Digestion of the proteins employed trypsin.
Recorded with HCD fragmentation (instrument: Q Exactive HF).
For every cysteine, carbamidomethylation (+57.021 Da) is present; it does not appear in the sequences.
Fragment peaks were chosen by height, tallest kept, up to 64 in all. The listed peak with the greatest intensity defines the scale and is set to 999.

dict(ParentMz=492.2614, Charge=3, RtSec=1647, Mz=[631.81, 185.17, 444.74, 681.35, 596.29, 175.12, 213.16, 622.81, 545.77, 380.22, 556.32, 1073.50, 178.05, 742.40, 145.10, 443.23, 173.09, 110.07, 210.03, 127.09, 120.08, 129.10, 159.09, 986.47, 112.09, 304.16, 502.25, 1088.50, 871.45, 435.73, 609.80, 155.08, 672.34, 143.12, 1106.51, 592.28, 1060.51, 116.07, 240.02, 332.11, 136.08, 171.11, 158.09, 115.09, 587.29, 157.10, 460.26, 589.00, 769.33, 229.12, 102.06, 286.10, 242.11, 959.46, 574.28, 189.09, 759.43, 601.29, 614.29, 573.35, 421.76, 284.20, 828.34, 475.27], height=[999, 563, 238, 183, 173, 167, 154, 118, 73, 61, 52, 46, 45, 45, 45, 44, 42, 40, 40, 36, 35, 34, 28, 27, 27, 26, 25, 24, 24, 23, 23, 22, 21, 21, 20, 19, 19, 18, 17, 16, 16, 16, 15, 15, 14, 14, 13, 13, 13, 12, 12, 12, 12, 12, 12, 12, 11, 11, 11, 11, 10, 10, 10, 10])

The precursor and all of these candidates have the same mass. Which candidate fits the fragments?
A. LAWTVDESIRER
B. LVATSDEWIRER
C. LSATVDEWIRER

B: LVATSDEWIRER. Matched b and y fragment ions: 6 for A, 14 for B and 9 for C.

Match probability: 99%
Fragment ions: 175.12 y1 | 304.16 y2 | 460.26 y3 | 573.35 y4 | 759.43 y5 | 380.22 y5(2+) | 444.74 y6(2+) | 502.25 y7(2+) | 545.77 y8(2+) | 596.29 y9(2+) | 631.81 y10(2+) | 681.35 y11(2+) | 213.16 b2 | 284.20 b3 | 158.09 y1-NH3 | 443.23 y3-NH3 | 556.32 y4-NH3 | 742.40 y5-NH3 | 871.45 y6-NH3 | 435.73 y6-H2O(2+) | 986.47 y7-NH3 | 1073.50 y8-NH3 | 587.29 y9-H2O(2+) | 622.81 y10-H2O(2+) | 672.34 y11-H2O(2+) | 185.17 a2 | 143.12 int VA-CO | 145.10 int AT-CO | 155.08 int AT-H2O | 171.11 int VA | 173.09 int AT | 189.09 int TS | 332.11 int SDE | 102.06 imm E | 112.09 imm R-NH3 | 159.09 imm W